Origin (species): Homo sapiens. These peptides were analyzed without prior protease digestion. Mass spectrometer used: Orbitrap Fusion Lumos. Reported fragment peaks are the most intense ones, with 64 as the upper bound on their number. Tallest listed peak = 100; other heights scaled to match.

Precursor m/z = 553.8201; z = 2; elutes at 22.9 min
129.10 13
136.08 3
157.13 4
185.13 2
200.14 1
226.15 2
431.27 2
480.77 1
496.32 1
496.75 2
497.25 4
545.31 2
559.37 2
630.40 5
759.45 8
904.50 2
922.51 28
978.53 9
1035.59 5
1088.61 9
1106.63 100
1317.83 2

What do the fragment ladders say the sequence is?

For precursor m/z 553.8201 and charge 2+: neutral mass 1105.626 Da.

y series (read from the C-terminus; start 19.018, water plus a proton):
y? 431.27: +412.25 = an unresolved gap
y? 559.37: +128.10 = K
y? 630.40: +71.03 = A
y? 759.45: +129.05 = E
y? 922.51: +163.06 = Y
y? 1035.59: +113.08 = L/I
Subtract the last y ion from the whole peptide (MH+): 71.04 = A

The steps fix ALYEAK<gap 412.25>, where a mass stands for residues that they leave open. L stands for leucine or isoleucine, which have the same mass.

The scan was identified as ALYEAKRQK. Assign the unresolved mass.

412.25 Da is RQK, whose residues add up to 412.255.
Calculated mass 1105.624 Da; observed 1105.626 Da.

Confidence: 99%
Ion assignments: 129.10 is y_1-H2O | 136.08 is Imm-Y | 157.13 is a_2 | 185.13 is b_2 | 431.27 is y_3 | 480.77 is b_8^2+ | 545.31 is prec-NH3^2+ | 559.37 is y_4 | 630.40 is y_5 | 759.45 is y_6 | 904.50 is y_7-H2O | 922.51 is y_7 | 1035.59 is y_8 | 1106.63 is prec